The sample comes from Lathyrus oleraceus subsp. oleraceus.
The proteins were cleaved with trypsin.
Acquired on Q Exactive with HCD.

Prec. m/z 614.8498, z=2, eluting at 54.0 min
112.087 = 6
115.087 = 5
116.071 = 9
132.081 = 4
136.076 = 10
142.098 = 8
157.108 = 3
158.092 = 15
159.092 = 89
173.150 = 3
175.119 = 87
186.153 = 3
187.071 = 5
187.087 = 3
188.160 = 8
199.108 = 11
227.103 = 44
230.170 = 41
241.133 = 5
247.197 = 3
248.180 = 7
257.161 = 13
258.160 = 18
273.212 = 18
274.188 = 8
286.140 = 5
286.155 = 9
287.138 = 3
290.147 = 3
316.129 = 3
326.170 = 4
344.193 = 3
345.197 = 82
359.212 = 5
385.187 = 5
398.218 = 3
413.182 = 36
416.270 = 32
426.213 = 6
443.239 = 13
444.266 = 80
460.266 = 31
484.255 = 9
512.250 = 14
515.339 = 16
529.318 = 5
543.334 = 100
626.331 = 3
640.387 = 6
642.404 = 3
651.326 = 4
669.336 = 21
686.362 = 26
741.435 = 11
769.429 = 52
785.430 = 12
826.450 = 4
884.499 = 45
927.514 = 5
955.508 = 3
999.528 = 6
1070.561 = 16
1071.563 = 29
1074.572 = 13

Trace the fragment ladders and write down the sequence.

Precursor: m/z 614.8498; charge: 2+; neutral mass: 1227.685 Da.

y series (read from the C-terminus; start 19.018, water plus a proton):
y1 175.119: +156.101 = R
y2 274.188: +99.069 = V
y3 460.266: +186.078 = W
y5 686.362: +226.096 = perhaps E + P (order unknown)
y6 785.430: +99.068 = V
y7 884.499: +99.069 = V
How far from the last y ion to MH+? 344.19 = D with the terminal +229.16

b-ion ladder, read starting at the N-terminus, from a single proton (1.007):
b1 345.197: +344.190 = D with the terminal +229.16
b2 444.266: +99.069 = V
b3 543.334: +99.068 = V
b4 640.387: +97.053 = P
b5 769.429: +129.042 = E
b6 955.508: +186.079 = W
Final b -> MH+ less water: 255.17 = perhaps R + V (order unknown)

The peptide matched here is [TMT6plex]-DVVPEWVR; its mass is calculated as 1227.681 Da.

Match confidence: 99%
Peak assignments: 112.09 -> immonium R-NH3 | 157.11 -> y1-H2O | 158.09 -> y1-NH3 | 159.09 -> immonium W | 175.12 -> y1 | 199.11 -> PE-CO internal | 227.10 -> PE internal | 230.17 -> intact tag | 257.16 -> y2-NH3 | 274.19 -> y2 | 286.16 -> y4-H2O++ | 316.13 -> EW internal | 326.17 -> VPE internal | 345.20 -> b1 | 413.18 -> PEW internal | 416.27 -> a2 | 443.24 -> y3-NH3 | 444.27 -> b2 | 460.27 -> y3 | 512.25 -> VPEW internal | 515.34 -> a3 | 543.33 -> b3 | 640.39 -> b4 | 669.34 -> y5-NH3 | 686.36 -> y5 | 741.44 -> a5 | 769.43 -> b5 | 785.43 -> y6 | 884.50 -> y7 | 927.51 -> a6 | 955.51 -> b6